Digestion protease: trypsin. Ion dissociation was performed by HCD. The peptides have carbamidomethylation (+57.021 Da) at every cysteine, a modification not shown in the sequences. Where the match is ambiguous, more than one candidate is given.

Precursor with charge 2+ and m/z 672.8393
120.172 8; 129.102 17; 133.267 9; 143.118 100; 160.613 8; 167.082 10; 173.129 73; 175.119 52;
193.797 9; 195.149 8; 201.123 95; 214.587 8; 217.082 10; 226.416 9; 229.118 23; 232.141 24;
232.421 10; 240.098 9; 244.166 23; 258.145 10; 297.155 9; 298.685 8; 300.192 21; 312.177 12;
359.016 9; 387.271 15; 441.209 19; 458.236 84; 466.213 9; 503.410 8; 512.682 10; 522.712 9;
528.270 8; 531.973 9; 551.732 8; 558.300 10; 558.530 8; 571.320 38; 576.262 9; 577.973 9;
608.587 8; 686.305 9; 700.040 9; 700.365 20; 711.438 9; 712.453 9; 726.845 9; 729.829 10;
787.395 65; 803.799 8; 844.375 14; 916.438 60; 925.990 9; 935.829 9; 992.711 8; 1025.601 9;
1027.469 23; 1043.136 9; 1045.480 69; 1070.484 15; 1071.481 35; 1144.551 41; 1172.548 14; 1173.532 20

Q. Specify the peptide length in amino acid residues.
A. Residues: 12.

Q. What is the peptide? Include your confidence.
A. SLVEESQ[Deamidated]LPEGR
Confidence in the match: confident, 99%

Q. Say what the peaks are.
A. 175.12 y1 | 232.14 y2 | 458.24 y4 | 571.32 y5 | 700.37 y6 | 787.40 y7 | 916.44 y8 | 1045.48 y9 | 1144.55 y10 | 201.12 b2 | 300.19 b3 | 441.21 y4-NH3 | 1027.47 y9-H2O | 173.13 a2 | 217.08 int ES | 229.12 int VE